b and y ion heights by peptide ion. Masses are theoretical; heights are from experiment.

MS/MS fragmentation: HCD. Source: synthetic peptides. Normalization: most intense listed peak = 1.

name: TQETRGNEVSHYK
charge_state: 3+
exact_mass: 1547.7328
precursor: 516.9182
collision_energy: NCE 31
data:
  - mz: 147.11
    intensity: 0.04
    ann: "y1"
  - mz: 230.11
    intensity: 0.18
    ann: "b2"
  - mz: 310.18
    intensity: 0.08
    ann: "y2"
  - mz: 447.24
    intensity: 0.01
    ann: "y3"
  - mz: 458.71
    intensity: 0.02
    ann: "b8(2+)"
  - mz: 534.27
    intensity: 0.08
    ann: "y4"
  - mz: 545.28
    intensity: 0.02
    ann: "y9(2+)"
  - mz: 595.80
    intensity: 0.21
    ann: "y10(2+)"
  - mz: 633.34
    intensity: 0.04
    ann: "y5"
  - mz: 660.32
    intensity: 1.00
    ann: "y11(2+)"
  - mz: 724.35
    intensity: 0.19
    ann: "y12(2+)"
  - mz: 762.38
    intensity: 0.02
    ann: "y6"
  - mz: 933.44
    intensity: 0.01
    ann: "y8"
  - mz: 1102.51
    intensity: 0.01
    ann: "b10"

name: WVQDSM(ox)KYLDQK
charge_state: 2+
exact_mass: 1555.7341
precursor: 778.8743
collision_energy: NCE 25
data:
  - mz: 147.11
    intensity: 0.20
    ann: "y1"
  - mz: 275.17
    intensity: 1.00
    ann: "y2"
  - mz: 286.15
    intensity: 0.46
    ann: "b2"
  - mz: 390.20
    intensity: 0.30
    ann: "y3"
  - mz: 414.21
    intensity: 0.16
    ann: "b3"
  - mz: 503.28
    intensity: 0.18
    ann: "y4"
  - mz: 527.74
    intensity: 0.01
    ann: "b8(2+)"
  - mz: 529.24
    intensity: 0.14
    ann: "b4"
  - mz: 572.27
    intensity: 0.02
    ann: "y9(2+)"
  - mz: 616.27
    intensity: 0.03
    ann: "b5"
  - mz: 636.30
    intensity: 0.77
    ann: "y10(2+)"
  - mz: 641.79
    intensity: 0.04
    ann: "b10(2+)"
  - mz: 666.35
    intensity: 0.19
    ann: "y5"
  - mz: 685.83
    intensity: 0.28
    ann: "y11(2+)"
  - mz: 705.82
    intensity: 0.06
    ann: "b11(2+)"
  - mz: 763.31
    intensity: 0.05
    ann: "b6"
  - mz: 794.44
    intensity: 0.10
    ann: "y6"
  - mz: 891.40
    intensity: 0.06
    ann: "b7"
  - mz: 941.48
    intensity: 0.06
    ann: "y7"
  - mz: 1028.51
    intensity: 0.20
    ann: "y8"
  - mz: 1054.47
    intensity: 0.08
    ann: "b8"
  - mz: 1143.54
    intensity: 0.30
    ann: "y9"
  - mz: 1167.55
    intensity: 0.16
    ann: "b9"
  - mz: 1271.59
    intensity: 0.41
    ann: "y10"
  - mz: 1282.58
    intensity: 0.79
    ann: "b10"
  - mz: 1370.66
    intensity: 0.03
    ann: "y11"
  - mz: 1410.64
    intensity: 0.09
    ann: "b11"

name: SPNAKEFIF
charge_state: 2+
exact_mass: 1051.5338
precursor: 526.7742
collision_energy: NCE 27
data:
  - mz: 166.09
    intensity: 0.99
    ann: "y1"
  - mz: 185.09
    intensity: 0.18
    ann: "b2"
  - mz: 279.17
    intensity: 0.15
    ann: "y2"
  - mz: 299.14
    intensity: 0.04
    ann: "b3"
  - mz: 370.17
    intensity: 0.12
    ann: "b4"
  - mz: 387.69
    intensity: 0.15
    ann: "b7(2+)"
  - mz: 444.23
    intensity: 0.14
    ann: "b8(2+)"
  - mz: 483.26
    intensity: 0.38
    ann: "y8(2+)"
  - mz: 498.27
    intensity: 0.07
    ann: "b5"
  - mz: 627.31
    intensity: 0.13
    ann: "b6"
  - mz: 683.38
    intensity: 0.09
    ann: "y5"
  - mz: 754.41
    intensity: 0.12
    ann: "y6"
  - mz: 774.38
    intensity: 1.00
    ann: "b7"
  - mz: 868.46
    intensity: 0.23
    ann: "y7"
  - mz: 887.46
    intensity: 0.72
    ann: "b8"

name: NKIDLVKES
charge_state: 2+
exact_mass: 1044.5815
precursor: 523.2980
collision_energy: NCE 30
data:
  - mz: 235.09
    intensity: 0.17
    ann: "y2"
  - mz: 243.15
    intensity: 0.83
    ann: "b2"
  - mz: 342.21
    intensity: 0.21
    ann: "b6(2+)"
  - mz: 356.23
    intensity: 0.75
    ann: "b3"
  - mz: 363.19
    intensity: 0.92
    ann: "y3"
  - mz: 462.26
    intensity: 0.50
    ann: "y4"
  - mz: 466.28
    intensity: 0.33
    ann: "y8(2+)"
  - mz: 470.78
    intensity: 0.71
    ann: "b8(2+)"
  - mz: 575.34
    intensity: 0.21
    ann: "y5"
  - mz: 584.34
    intensity: 0.21
    ann: "b5"
  - mz: 683.41
    intensity: 0.75
    ann: "b6"
  - mz: 690.37
    intensity: 0.75
    ann: "y6"
  - mz: 803.45
    intensity: 1.00
    ann: "y7"
  - mz: 811.50
    intensity: 0.21
    ann: "b7"

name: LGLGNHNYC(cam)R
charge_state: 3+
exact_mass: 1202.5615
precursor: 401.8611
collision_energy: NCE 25
data:
  - mz: 171.11
    intensity: 0.07
    ann: "b2"
  - mz: 175.12
    intensity: 0.02
    ann: "y1"
  - mz: 335.15
    intensity: 0.02
    ann: "y2"
  - mz: 375.16
    intensity: 0.07
    ann: "y5(2+)"
  - mz: 432.18
    intensity: 0.04
    ann: "y6(2+)"
  - mz: 460.69
    intensity: 0.23
    ann: "y7(2+)"
  - mz: 498.21
    intensity: 0.04
    ann: "y3"
  - mz: 517.24
    intensity: 0.27
    ann: "y8(2+)"
  - mz: 545.75
    intensity: 1.00
    ann: "y9(2+)"
  - mz: 612.26
    intensity: 0.08
    ann: "y4"
  - mz: 749.31
    intensity: 0.03
    ann: "y5"
  - mz: 920.38
    intensity: 0.02
    ann: "y7"

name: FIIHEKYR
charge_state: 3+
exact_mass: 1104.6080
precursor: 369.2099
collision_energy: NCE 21
data:
  - mz: 261.16
    intensity: 0.05
    ann: "b2"
  - mz: 338.18
    intensity: 0.02
    ann: "y2"
  - mz: 366.69
    intensity: 0.30
    ann: "y5(2+)"
  - mz: 423.24
    intensity: 1.00
    ann: "y6(2+)"
  - mz: 466.28
    intensity: 0.03
    ann: "y3"
  - mz: 479.78
    intensity: 0.43
    ann: "y7(2+)"
  - mz: 595.32
    intensity: 0.10
    ann: "y4"
  - mz: 732.38
    intensity: 0.03
    ann: "y5"

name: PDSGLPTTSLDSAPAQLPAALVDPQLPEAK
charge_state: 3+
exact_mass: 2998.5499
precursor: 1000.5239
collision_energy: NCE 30
data:
  - mz: 147.11
    intensity: 0.12
    ann: "y1"
  - mz: 213.09
    intensity: 0.05
    ann: "b2"
  - mz: 218.15
    intensity: 0.13
    ann: "y2"
  - mz: 300.12
    intensity: 0.04
    ann: "b3"
  - mz: 357.14
    intensity: 0.03
    ann: "b4"
  - mz: 444.25
    intensity: 0.77
    ann: "y4"
  - mz: 470.22
    intensity: 0.33
    ann: "b5"
  - mz: 557.33
    intensity: 0.06
    ann: "y5"
  - mz: 674.88
    intensity: 0.27
    ann: "y13(2+)"
  - mz: 769.37
    intensity: 0.11
    ann: "b8"
  - mz: 782.44
    intensity: 1.00
    ann: "y7"
  - mz: 897.47
    intensity: 0.39
    ann: "y8"
  - mz: 969.49
    intensity: 0.05
    ann: "b10"
  - mz: 996.54
    intensity: 0.43
    ann: "y9"
  - mz: 1084.52
    intensity: 0.11
    ann: "b11"
  - mz: 1109.62
    intensity: 0.20
    ann: "y10"
  - mz: 1171.55
    intensity: 0.04
    ann: "b12"
  - mz: 1180.66
    intensity: 0.16
    ann: "y11"
  - mz: 1242.58
    intensity: 0.40
    ann: "b13"
  - mz: 1251.69
    intensity: 0.06
    ann: "y12"
  - mz: 1348.75
    intensity: 0.81
    ann: "y13"
  - mz: 1410.67
    intensity: 0.11
    ann: "b15"
  - mz: 1538.73
    intensity: 0.12
    ann: "b16"
  - mz: 1651.82
    intensity: 0.13
    ann: "b17"

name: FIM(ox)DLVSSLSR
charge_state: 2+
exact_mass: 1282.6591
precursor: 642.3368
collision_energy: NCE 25
data:
  - mz: 175.12
    intensity: 0.04
    ann: "y1"
  - mz: 261.16
    intensity: 0.42
    ann: "b2"
  - mz: 262.15
    intensity: 0.10
    ann: "y2"
  - mz: 375.24
    intensity: 0.07
    ann: "y3"
  - mz: 408.20
    intensity: 0.26
    ann: "b3"
  - mz: 462.27
    intensity: 0.19
    ann: "y4"
  - mz: 512.26
    intensity: 0.53
    ann: "y9(2+)"
  - mz: 523.22
    intensity: 0.30
    ann: "b4"
  - mz: 549.30
    intensity: 1.00
    ann: "y5"
  - mz: 568.80
    intensity: 0.22
    ann: "y10(2+)"
  - mz: 636.31
    intensity: 0.29
    ann: "b5"
  - mz: 648.37
    intensity: 0.92
    ann: "y6"
  - mz: 735.37
    intensity: 0.15
    ann: "b6"
  - mz: 761.45
    intensity: 0.21
    ann: "y7"
  - mz: 822.41
    intensity: 0.03
    ann: "b7"
  - mz: 876.48
    intensity: 0.50
    ann: "y8"
  - mz: 1023.51
    intensity: 0.80
    ann: "y9"
  - mz: 1136.60
    intensity: 0.02
    ann: "y10"

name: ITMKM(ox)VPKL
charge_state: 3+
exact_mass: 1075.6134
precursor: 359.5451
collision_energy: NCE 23
data:
  - mz: 132.10
    intensity: 0.08
    ann: "y1"
  - mz: 215.14
    intensity: 0.05
    ann: "b2"
  - mz: 260.20
    intensity: 0.03
    ann: "y2"
  - mz: 357.25
    intensity: 0.16
    ann: "y3"
  - mz: 366.23
    intensity: 0.07
    ann: "y6(2+)"
  - mz: 431.75
    intensity: 0.26
    ann: "y7(2+)"
  - mz: 456.32
    intensity: 0.03
    ann: "y4"
  - mz: 473.27
    intensity: 0.12
    ann: "b8(2+)"
  - mz: 474.27
    intensity: 0.02
    ann: "b4"
  - mz: 482.27
    intensity: 1.00
    ann: "y8(2+)"
  - mz: 603.35
    intensity: 0.06
    ann: "y5"
  - mz: 621.31
    intensity: 0.02
    ann: "b5"
  - mz: 731.45
    intensity: 0.13
    ann: "y6"

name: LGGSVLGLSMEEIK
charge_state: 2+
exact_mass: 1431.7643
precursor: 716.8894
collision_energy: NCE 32
data:
  - mz: 147.11
    intensity: 0.10
    ann: "y1"
  - mz: 171.11
    intensity: 0.18
    ann: "b2"
  - mz: 228.13
    intensity: 0.16
    ann: "b3"
  - mz: 260.20
    intensity: 0.14
    ann: "y2"
  - mz: 315.17
    intensity: 0.21
    ann: "b4"
  - mz: 389.24
    intensity: 0.09
    ann: "y3"
  - mz: 414.23
    intensity: 0.23
    ann: "b5"
  - mz: 518.28
    intensity: 0.10
    ann: "y4"
  - mz: 527.32
    intensity: 0.03
    ann: "b6"
  - mz: 584.34
    intensity: 0.03
    ann: "b7"
  - mz: 649.32
    intensity: 0.10
    ann: "y5"
  - mz: 736.35
    intensity: 0.34
    ann: "y6"
  - mz: 849.44
    intensity: 0.15
    ann: "y7"
  - mz: 906.46
    intensity: 1.00
    ann: "y8"
  - mz: 1019.54
    intensity: 0.68
    ann: "y9"
  - mz: 1118.61
    intensity: 0.13
    ann: "y10"
  - mz: 1205.64
    intensity: 0.03
    ann: "y11"
  - mz: 1262.67
    intensity: 0.04
    ann: "y12"
  - mz: 1319.69
    intensity: 0.09
    ann: "y13"